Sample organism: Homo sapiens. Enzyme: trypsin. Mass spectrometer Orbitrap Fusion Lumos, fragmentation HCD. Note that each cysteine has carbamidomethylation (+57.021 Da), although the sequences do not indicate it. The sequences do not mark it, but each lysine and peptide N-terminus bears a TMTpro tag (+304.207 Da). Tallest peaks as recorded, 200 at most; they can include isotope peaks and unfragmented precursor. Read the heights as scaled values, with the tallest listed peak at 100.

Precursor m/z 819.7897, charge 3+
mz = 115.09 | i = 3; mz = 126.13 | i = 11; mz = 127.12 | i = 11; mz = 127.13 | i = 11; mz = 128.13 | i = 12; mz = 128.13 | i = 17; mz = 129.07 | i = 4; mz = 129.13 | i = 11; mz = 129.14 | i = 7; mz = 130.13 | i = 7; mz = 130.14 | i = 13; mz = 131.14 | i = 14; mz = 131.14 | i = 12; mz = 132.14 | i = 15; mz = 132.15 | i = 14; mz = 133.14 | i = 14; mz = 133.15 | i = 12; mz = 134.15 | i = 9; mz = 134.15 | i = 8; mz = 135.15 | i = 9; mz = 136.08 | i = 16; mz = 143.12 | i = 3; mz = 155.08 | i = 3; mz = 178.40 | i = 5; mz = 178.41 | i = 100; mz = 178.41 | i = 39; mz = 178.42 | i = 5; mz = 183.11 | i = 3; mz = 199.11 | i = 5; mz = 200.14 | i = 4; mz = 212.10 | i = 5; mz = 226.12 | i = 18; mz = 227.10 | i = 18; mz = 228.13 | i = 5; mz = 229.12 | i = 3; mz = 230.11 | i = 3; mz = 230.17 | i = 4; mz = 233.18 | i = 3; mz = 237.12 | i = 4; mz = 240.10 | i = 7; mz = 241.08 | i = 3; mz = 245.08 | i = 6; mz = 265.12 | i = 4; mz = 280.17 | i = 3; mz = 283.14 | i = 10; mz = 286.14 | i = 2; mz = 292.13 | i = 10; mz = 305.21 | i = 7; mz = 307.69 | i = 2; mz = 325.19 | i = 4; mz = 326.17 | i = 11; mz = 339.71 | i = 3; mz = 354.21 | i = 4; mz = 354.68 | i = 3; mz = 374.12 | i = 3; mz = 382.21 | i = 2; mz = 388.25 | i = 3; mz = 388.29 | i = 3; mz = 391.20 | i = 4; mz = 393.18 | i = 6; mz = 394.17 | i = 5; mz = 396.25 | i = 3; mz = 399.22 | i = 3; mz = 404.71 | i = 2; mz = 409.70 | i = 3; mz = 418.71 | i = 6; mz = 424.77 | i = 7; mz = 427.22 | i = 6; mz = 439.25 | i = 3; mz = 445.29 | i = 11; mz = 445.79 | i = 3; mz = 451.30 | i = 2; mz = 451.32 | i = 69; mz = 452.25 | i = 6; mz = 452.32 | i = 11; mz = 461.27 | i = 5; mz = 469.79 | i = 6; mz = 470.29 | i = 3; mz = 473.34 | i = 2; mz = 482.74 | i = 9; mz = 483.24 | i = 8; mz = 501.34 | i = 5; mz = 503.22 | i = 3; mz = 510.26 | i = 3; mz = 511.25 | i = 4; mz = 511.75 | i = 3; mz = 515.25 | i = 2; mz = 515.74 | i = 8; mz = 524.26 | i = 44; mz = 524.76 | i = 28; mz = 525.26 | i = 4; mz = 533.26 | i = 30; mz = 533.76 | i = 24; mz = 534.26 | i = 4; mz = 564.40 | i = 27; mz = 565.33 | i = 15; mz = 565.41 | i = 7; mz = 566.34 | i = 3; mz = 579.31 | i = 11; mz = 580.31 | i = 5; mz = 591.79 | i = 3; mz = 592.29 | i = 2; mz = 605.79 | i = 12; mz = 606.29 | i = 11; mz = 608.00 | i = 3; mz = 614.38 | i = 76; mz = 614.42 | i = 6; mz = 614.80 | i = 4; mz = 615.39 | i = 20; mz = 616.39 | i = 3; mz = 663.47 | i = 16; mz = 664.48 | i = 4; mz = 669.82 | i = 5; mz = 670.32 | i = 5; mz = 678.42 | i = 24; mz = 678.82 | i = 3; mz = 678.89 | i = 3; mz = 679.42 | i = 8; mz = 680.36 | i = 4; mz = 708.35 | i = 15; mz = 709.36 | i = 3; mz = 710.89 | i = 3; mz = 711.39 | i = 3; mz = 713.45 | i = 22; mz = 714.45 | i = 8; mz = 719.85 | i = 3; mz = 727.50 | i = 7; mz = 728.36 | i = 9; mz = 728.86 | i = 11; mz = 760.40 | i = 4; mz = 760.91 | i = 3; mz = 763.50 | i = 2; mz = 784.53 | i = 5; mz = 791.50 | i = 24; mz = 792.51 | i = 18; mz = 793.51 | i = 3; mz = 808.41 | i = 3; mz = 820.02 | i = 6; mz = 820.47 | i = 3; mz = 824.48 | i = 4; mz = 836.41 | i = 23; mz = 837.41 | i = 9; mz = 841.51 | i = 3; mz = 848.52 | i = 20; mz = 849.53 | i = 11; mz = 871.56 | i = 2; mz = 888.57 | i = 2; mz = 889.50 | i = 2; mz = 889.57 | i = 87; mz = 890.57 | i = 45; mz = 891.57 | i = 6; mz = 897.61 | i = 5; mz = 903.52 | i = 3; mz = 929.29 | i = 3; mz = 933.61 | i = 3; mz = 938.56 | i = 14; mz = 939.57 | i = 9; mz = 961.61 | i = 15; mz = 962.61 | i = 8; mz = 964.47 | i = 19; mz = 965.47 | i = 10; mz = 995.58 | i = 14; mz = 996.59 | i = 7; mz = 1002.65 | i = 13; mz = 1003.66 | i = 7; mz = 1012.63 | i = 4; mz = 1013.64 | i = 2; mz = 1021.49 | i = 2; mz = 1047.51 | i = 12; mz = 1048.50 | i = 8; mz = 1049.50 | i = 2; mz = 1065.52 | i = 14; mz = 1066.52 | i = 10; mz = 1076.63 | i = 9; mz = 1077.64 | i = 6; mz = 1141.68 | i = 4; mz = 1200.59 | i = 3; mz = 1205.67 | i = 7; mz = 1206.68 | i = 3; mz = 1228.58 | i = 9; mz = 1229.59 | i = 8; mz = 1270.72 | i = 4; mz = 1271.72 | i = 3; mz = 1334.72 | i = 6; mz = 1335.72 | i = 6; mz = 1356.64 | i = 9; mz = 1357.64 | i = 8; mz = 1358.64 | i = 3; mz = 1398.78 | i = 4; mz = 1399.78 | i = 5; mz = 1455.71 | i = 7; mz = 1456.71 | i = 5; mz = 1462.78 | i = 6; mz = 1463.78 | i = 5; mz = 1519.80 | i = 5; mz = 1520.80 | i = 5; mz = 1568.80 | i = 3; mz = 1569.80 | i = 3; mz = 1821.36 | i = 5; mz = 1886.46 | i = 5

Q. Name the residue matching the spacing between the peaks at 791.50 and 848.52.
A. A gap of 57.02 fits glycine (G), residue mass 57.02.

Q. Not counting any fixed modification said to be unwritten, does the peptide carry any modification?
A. Yes. Modification list: oxidation on M1.

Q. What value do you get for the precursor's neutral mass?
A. M = (m/z − 1.00728) × 3 = 2456.347 Da.

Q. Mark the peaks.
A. 451.32 (y1 +K); 614.38 (y2 +Y); 307.69 (y2^2+); 713.45 (y3 +V); 841.51 (y4 +Q); 938.56 (y5 +P); 469.79 (y5^2+); 995.58 (y6 +G); 452.25 (b1 +M[Oxidation]); 565.33 (b2 +I); 678.42 (b3 +L); 791.50 (b4 +I); 848.52 (b5 +G); 961.61 (b6 +I); 1076.63 (b7 +D); 1205.67 (b8 +E); 1334.72 (b9 +E); 1462.78 (b10 +Q); 1519.80 (b11 +G); 824.48 (y4-NH3); 461.27 (y5-NH3^2+); 501.34 (b2-CH4SO); 614.42 (b3-CH4SO); 727.50 (b4-CH4SO); 784.53 (b5-CH4SO); 897.61 (b6-CH4SO); 1012.63 (b7-CH4SO); 1141.68 (b8-CH4SO); 1270.72 (b9-CH4SO); 1398.78 (b10-CH4SO); 763.50 (a4); 933.61 (a6); 283.14 (internal QGP); 286.14 (internal GID); 325.19 (internal PQV); 374.12 (internal DEE); 382.21 (internal GPQV); 391.20 (internal QVY); 399.22 (internal IGID); 136.08 (immonium Y); 305.21 (cleaved tag); 126.13 (reporter); 127.12 (reporter); 127.13 (reporter); 128.13 (reporter); 128.13 (reporter); 129.13 (reporter); 129.14 (reporter); 130.13 (reporter); 130.14 (reporter); 131.14 (reporter); 131.14 (reporter); 132.14 (reporter); 132.15 (reporter); 133.14 (reporter); 133.15 (reporter); 134.15 (reporter); 134.15 (reporter); 135.15 (reporter); 452.32 (y1 M+1); 470.29 (y5^2+ M+1); 566.34 (b2 M+1); 615.39 (y2 M+1); 616.39 (y2 M+2); 679.42 (b3 M+1); 714.45 (y3 M+1); 792.51 (b4 M+1); 793.51 (b4 M+2); 849.53 (b5 M+1); 939.57 (y5 M+1); 962.61 (b6 M+1); 996.59 (y6 M+1); 1013.64 (b7-CH4SO M+1); 1077.64 (b7 M+1); 1206.68 (b8 M+1); 1271.72 (b9-CH4SO M+1); 1335.72 (b9 M+1); 1399.78 (b10-CH4SO M+1); 1463.78 (b10 M+1); 1520.80 (b11 M+1)

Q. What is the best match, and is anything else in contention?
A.
- M[Oxidation]ILIGIDEEQGPQVYK (confident, 99%)

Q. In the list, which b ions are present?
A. b1, b2, b3, b4, b5, b6, b7, b8, b9, b10 and b11.

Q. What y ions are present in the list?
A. y1, y2, y3, y4, y5 and y6.

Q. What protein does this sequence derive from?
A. Proteasome subunit alpha type-6 (PSMA6, P60900), residues 138 to 153.